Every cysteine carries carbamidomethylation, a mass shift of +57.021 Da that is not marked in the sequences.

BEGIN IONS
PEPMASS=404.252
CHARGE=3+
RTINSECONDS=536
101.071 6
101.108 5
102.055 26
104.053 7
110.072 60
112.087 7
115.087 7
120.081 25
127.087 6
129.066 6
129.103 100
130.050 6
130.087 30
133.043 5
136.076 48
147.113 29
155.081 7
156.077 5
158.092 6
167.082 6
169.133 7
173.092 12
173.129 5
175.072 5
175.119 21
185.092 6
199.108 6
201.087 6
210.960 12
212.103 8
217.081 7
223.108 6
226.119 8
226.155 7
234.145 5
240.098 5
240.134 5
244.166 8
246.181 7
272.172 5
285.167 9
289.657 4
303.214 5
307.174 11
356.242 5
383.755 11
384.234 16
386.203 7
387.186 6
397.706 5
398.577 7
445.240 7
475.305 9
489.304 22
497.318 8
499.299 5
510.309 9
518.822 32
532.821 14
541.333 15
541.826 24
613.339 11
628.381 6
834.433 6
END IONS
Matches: {"RQVLIRPNSK": "99%"}
Modified residues: none; Molecular formula: C52H95N19O14; Intensity explained: 39%; Backbone bonds with an ion: 6 of 9; From protein: 40S ribosomal protein S15a-like (LOC116303416, A0A6P8IRB2); Position in protein: 23-32; Neutral mass: 1209.734 Da; Residues whose order the peaks leave open: R1-Q2, I5-R6, P7-N8
Ion assignments:
y1: 147.113
y2: 234.145
y4: 445.240
b2: 285.167
b3: 384.234
b4: 497.318
b6^2+: 383.755
b8^2+: 489.304
b9^2+: 532.821
y1-H2O: 129.103
y1-NH3: 130.087
y9-H2O^2+: 518.822
a3: 356.242
precursor-NH3^3+: 398.577
immonium Q: 101.071
immonium K: 101.108
immonium R-NH3: 112.087

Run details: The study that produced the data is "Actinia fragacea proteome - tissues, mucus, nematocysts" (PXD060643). The sample was taken from Actinia fragacea. enzyme=trypsin. Fragmentation was carried out by HCD, with Q Exactive HF as the instrument.